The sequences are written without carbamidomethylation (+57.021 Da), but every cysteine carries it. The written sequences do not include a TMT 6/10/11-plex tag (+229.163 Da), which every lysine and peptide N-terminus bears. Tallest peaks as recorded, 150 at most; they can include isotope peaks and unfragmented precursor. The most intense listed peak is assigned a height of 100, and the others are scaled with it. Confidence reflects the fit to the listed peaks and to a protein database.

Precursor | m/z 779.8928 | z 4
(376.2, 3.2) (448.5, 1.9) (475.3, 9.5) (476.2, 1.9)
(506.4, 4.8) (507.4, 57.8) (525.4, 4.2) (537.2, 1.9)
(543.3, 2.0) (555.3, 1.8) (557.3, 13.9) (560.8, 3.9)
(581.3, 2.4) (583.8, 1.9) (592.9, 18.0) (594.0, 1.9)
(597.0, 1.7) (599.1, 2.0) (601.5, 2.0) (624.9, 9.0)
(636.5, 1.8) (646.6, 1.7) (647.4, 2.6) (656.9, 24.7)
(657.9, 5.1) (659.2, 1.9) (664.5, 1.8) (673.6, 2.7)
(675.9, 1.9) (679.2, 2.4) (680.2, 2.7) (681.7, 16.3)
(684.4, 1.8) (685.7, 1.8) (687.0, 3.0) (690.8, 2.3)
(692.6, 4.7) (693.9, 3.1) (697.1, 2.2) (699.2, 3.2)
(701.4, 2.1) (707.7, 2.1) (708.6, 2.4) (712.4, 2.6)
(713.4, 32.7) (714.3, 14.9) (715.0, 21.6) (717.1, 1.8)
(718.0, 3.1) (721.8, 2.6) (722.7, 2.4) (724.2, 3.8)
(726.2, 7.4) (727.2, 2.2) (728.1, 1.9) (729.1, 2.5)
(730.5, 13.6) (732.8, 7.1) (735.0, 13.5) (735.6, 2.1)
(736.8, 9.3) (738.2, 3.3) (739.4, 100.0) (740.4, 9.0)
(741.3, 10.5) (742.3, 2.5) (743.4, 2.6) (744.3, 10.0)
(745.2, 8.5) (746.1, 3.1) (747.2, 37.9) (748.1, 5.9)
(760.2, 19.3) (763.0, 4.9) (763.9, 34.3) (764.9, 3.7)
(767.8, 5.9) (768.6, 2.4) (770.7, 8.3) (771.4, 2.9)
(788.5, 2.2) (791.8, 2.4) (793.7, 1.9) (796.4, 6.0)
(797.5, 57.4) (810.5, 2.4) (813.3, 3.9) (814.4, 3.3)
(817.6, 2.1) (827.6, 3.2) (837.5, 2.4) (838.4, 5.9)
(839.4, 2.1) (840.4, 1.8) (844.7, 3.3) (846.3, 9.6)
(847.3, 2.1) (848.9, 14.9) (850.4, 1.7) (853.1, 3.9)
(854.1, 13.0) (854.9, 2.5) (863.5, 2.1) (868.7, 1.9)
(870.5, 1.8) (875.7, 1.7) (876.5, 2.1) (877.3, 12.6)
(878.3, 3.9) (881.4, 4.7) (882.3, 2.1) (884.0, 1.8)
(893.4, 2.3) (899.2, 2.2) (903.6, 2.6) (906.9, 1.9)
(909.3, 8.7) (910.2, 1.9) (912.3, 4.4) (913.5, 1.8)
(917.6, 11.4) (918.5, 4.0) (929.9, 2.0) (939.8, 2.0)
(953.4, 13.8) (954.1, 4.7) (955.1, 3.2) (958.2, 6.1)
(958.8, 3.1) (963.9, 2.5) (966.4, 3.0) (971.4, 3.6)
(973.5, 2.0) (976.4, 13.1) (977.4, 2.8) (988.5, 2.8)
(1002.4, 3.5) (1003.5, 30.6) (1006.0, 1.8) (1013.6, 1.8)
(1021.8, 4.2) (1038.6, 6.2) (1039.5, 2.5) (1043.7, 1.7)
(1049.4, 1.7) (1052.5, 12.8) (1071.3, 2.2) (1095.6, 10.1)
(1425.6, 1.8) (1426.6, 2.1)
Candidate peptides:
  M(ox)EGGGAEVHAQLPS(ph)LEGDLRGPDVK (confidence 0.99)
Mass error: +0.2 ppm
Explained intensity: 37%
Bond coverage: 9 of 24
Precursor neutral mass: 3115.542 Da
Residues whose order the peaks leave open: M1-E7, P13-D18, L19-R20, G21-D23, V24-K25
Annotation:
  475.3 y2
  744.3 y5
  507.4 y7 2+
  877.3 b7
  976.4 b8
  557.3 b9 2+
  592.9 b10 2+
  656.9 b11 2+
  713.4 b12 2+
  1052.5 b18 2+
  854.1 y14-H3PO4 2+
  730.5 b6-H2O
  1095.6 b9-H2O
  796.4 b14-H3PO4 2+
  853.1 b15-H3PO4 2+
  917.6 b16-H3PO4 2+
  1003.5 b18-H3PO4 2+
  848.9 b23-H3PO4 3+
  797.5 y13-H3PO4 2+ or y12 2+
  846.3 y13 2+ or y22-H2O 3+
  476.2 y2 13C
  878.3 b7 13C
  977.4 b8 13C

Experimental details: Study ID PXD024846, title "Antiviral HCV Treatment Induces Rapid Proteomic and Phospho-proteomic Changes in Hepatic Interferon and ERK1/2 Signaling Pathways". This sample is of Homo sapiens origin. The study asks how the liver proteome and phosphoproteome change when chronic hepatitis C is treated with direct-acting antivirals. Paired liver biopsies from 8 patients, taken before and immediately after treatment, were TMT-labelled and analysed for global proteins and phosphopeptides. Conditions of this sample: material: liver biopsy; clinical group: chronic hepatitis C virus infection; treatment: before and after direct-acting antiviral therapy mixed in TMT plex. MS used: Orbitrap Fusion. Fragment m/z values are accurate only to about 0.5.